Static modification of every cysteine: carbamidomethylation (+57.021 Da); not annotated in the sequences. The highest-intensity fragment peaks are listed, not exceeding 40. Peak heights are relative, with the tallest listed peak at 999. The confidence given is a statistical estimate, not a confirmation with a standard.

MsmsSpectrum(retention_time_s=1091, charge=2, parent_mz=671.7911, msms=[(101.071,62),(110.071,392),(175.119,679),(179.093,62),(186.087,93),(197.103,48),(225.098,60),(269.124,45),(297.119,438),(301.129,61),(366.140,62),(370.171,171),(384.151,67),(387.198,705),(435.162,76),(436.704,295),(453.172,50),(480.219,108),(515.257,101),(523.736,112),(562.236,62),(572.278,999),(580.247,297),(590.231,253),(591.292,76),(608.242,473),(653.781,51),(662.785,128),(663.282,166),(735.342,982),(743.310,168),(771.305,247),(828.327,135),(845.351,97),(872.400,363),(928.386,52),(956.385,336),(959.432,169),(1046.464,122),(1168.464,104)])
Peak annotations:
y1 +R 175.119
y3 +PD 387.198
y4 +Q 515.257
y5 +G 572.278
y6 +Y 735.342
y7 +H 872.400
y7++ 436.704
y8 +S 959.432
y8++ 480.219
y9 +S 1046.464
y9++ 523.736
b3 +(-17.03)-QGQ 297.119
b4 +S 384.151
b6 +SH 608.242
b7 +Y 771.305
b8 +G 828.327
b9 +Q 956.385
b11 +PD 1168.464
y3-NH3 370.171
b4-H2O 366.140
b5-H2O 453.172
b6-H2O 590.231
a3 269.124
a6 580.247
a7 743.310
a9 928.386
precursor-H2O++ 662.785
precursor-NH3++ 663.282
internal-GQ 186.087
internal-SH-CO 197.103
internal-SH 225.098
internal-HY 301.129
imm Q 101.071
imm H 110.071
Peptide candidates:
#1 (-17.03)-QGQSSHYGQPDR (very high)
Modified residues: cyclisation to pyroglutamate on the N-terminus
Theoretical neutral mass: 1341.5698 Da
Error: -1.6 ppm
Measured neutral mass: 1341.568 Da
Order not fixed by the main ion series: Q1-Q3, P10-D11

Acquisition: Organism(s): Homo sapiens. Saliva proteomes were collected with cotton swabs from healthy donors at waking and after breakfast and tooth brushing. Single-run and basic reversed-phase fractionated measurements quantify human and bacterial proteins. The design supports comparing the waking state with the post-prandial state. Conditions of this sample: material: saliva; clinical group: healthy; fraction: 6. The proteins underwent trypsin digestion. Acquired with HCD fragmentation.